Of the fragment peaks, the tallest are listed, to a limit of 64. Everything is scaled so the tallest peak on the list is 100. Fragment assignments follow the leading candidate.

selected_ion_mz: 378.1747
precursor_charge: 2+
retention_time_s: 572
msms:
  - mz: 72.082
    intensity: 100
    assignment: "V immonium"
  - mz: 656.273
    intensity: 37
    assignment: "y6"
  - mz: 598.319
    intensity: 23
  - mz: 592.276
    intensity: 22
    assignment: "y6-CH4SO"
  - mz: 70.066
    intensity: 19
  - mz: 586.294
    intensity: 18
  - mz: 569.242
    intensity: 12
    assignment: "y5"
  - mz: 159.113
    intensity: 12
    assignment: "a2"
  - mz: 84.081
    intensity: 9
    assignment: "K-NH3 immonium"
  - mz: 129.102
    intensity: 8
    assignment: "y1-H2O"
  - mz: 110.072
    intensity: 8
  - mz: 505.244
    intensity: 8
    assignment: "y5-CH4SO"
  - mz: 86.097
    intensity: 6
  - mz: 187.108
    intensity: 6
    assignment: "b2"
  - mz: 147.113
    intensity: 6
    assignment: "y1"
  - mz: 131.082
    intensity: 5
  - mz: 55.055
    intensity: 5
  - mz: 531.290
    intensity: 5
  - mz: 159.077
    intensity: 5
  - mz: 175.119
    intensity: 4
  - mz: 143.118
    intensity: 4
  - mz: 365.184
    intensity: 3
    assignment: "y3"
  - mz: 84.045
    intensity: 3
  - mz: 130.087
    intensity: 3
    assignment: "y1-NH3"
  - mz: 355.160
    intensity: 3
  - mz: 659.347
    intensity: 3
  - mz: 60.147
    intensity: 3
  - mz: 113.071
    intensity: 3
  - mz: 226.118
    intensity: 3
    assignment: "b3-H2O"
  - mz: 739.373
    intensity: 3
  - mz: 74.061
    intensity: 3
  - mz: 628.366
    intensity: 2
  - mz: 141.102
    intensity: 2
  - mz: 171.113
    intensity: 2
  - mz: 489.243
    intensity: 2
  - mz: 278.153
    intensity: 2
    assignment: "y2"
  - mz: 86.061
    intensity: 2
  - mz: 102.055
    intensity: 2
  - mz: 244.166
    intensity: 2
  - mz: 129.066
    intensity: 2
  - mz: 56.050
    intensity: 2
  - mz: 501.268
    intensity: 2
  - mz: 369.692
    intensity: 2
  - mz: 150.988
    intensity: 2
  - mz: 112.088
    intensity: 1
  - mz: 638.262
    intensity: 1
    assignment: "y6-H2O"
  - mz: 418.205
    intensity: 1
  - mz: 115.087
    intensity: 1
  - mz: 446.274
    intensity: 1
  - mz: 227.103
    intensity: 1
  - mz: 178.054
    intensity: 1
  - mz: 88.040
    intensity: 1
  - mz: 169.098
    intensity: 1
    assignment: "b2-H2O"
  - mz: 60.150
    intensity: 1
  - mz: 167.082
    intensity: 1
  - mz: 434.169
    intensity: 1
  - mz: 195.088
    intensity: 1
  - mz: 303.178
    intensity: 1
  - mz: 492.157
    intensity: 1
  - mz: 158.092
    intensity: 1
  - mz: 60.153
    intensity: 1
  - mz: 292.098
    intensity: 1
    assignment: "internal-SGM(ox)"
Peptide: VSGM(ox)SMK
ID confidence: 98%
PTMs: oxidation on M4; Elemental formula: C29H54N8O11S2; Calculated monoisotopic mass: 754.3353 Da; Precursor mass error: -0.7 ppm; Share of listed intensity explained: 59%; Bond coverage: 5 of 6; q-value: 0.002; Residues whose order the peaks leave open: G3-M4

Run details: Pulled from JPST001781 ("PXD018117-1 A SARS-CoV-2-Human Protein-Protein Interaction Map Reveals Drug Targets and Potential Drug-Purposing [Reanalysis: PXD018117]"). Digestion was done with trypsin. MS instrument: Q Exactive Plus.